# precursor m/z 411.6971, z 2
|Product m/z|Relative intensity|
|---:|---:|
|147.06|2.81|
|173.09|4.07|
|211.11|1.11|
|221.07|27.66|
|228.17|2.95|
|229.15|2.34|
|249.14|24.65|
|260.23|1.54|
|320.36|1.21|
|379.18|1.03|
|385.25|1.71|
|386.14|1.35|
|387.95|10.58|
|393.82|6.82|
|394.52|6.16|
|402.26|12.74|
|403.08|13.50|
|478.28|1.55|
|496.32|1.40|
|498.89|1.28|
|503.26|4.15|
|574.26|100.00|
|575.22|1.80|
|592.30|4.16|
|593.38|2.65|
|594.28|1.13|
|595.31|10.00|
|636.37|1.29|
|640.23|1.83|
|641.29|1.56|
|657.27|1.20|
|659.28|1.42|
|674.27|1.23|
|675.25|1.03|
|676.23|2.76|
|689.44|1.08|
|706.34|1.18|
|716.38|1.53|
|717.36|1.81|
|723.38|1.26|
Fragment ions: {"y1": 147.06, "a2": 221.07, "b2": 249.14, "y4": 503.26, "y5": 574.26, "y5 isotope": 575.22, "b6": 676.23}
Possible sequences:
#1 C(+45.99)VADQIK (almost certain)
PTMs: methylthio (MMTS) blocking on C1
Chemical formula: C33H59N9O11S2
Calculated monoisotopic mass: 821.3775 Da
Precursor mass error: +2.6 ppm
Matched intensity: 61%
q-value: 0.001
Protein: Small ribosomal subunit protein uS10 (BEMITA_LOCUS6754, A0A9P0F4I9)
Location: 94-100
Species: Bemisia tabaci
Observed mass: 821.380 Da
Order not fixed by the main ion series: C1-V2, D4-I6

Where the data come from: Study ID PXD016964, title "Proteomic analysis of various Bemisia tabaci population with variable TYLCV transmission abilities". The sample was taken from Bemisia tabaci. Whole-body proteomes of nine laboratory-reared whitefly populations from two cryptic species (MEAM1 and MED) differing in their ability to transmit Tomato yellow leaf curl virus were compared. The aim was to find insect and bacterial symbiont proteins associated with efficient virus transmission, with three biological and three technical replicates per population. Conditions of this sample: material: whole adult insects; medium: cotton seedlings. The proteins underwent trypsin digestion. Instrument of acquisition: LTQ Orbitrap Velos. Low-resolution MS/MS; allow 0.5 m/z on fragment masses.